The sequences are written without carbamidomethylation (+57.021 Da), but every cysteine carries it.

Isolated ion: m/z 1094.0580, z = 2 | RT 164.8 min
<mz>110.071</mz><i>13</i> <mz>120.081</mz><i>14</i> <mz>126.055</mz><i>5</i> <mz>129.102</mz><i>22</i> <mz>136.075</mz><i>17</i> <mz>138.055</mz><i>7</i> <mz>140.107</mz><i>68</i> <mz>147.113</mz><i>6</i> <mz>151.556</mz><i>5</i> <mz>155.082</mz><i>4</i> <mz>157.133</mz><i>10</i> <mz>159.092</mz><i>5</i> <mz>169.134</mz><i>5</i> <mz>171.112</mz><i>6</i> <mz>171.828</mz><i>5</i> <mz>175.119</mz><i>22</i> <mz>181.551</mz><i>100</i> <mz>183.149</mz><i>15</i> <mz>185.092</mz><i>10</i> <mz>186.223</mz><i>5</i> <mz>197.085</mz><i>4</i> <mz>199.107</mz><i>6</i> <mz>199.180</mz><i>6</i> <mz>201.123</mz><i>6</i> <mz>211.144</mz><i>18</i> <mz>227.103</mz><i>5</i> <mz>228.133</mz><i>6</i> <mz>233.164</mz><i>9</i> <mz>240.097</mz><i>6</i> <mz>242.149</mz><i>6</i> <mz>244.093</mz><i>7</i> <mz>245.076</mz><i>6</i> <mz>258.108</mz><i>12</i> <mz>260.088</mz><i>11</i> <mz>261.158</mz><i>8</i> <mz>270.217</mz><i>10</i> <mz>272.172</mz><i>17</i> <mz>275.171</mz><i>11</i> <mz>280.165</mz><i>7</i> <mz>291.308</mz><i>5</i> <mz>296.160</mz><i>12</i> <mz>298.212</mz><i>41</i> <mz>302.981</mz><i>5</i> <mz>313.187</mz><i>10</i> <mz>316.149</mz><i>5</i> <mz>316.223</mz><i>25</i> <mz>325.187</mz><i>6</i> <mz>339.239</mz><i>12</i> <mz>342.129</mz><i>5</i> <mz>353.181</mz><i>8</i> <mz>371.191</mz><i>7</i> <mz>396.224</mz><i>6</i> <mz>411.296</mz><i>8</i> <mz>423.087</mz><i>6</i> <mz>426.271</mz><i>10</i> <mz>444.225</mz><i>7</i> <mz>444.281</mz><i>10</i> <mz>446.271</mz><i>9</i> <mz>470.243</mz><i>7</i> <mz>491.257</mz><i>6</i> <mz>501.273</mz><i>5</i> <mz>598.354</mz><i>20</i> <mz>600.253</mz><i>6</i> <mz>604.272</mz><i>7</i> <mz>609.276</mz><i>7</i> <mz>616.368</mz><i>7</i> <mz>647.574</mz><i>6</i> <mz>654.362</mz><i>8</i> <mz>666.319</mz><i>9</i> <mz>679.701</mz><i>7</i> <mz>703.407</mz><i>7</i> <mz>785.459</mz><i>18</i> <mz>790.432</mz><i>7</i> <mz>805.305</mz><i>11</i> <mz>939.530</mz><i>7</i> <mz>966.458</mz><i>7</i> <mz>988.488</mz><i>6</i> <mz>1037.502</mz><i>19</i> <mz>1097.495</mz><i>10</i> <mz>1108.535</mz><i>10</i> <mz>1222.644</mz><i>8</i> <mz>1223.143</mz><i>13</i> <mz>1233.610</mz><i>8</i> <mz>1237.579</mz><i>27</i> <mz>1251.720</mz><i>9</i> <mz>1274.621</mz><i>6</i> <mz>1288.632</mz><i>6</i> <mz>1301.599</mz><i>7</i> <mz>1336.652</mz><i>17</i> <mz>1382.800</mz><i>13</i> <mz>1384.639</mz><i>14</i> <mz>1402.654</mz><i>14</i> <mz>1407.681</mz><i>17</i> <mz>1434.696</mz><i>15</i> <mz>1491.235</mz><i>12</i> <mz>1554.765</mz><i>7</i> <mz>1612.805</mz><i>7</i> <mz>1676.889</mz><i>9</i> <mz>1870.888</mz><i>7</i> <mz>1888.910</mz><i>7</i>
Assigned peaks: y2-18 (298.21), y2 (316.22), y6 (785.46), b14-18 (1384.64), b14 (1402.65), y12 (1382.80), b8 (805.31), b3 (260.09), y3 (444.28), y3-18 (426.27), b13 (1301.60)
Call: SGDLGDMEPLKGTTPLMQK(prop)I (prob. 40%)
Neutral mass: 2186.101 Da

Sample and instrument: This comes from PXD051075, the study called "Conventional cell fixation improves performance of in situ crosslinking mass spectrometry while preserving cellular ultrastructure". The study covers Escherichia coli and Homo sapiens. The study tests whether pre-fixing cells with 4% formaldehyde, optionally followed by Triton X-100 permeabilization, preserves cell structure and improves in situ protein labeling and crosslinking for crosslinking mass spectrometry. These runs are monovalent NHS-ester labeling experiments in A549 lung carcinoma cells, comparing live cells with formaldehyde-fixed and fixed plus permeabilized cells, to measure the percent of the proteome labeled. Sample conditions: strain: A549; material: cells; treatment: 4% formaldehyde fixation; dose: 1 mM labeling reagent; time: 30 min labeling; medium: Ham's F-12K with 10% FBS. The digest was prepared with trypsin. Instrument: Orbitrap Eclipse, HCD.